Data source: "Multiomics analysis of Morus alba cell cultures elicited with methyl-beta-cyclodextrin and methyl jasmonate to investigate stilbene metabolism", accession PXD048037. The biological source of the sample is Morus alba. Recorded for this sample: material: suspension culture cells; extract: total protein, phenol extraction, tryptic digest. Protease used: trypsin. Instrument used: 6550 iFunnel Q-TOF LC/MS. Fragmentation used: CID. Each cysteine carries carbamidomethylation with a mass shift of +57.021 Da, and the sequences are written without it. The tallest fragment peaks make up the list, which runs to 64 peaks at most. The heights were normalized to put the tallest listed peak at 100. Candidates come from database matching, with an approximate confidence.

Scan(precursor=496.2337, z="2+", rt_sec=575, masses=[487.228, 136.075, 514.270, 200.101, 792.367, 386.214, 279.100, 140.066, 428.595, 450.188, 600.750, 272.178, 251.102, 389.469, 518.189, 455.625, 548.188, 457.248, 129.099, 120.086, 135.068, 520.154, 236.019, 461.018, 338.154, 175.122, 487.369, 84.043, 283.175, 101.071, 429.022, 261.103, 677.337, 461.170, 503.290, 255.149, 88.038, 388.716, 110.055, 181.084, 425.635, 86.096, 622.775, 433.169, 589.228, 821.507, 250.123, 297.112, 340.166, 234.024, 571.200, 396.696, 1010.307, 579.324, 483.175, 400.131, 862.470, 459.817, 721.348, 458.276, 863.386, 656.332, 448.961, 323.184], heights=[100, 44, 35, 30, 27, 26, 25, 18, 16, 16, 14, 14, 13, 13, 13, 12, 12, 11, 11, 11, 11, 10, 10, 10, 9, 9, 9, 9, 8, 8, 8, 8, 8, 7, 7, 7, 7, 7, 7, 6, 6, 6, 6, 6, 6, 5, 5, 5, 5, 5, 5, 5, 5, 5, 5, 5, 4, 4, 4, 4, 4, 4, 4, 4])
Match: QADYGANPR
Chance of being right: 99%
Modifications: none
Elemental formula: C41H62N14O15
Theoretical neutral mass: 990.4519 Da
Precursor error: +0.9 ppm
Matched intensity: 47%
Protein: 21 kDa protein (L484_011998, W9RGV6)
Stretches of unproven order: N7-P8
Fragment ions: imm Q-NH3 (84.043), imm D (88.038), a1 (101.071), imm Y (136.075), y1 (175.122), b2 (200.101), y2-NH3 (255.149), y3 (386.214), y4 (457.248), b4-NH3 (461.170), precursor-H2O++ (487.228), y5 (514.270), b5-NH3 (518.189), b6-NH3 (589.228), y6 (677.337), y7 (792.367), y8 (863.386)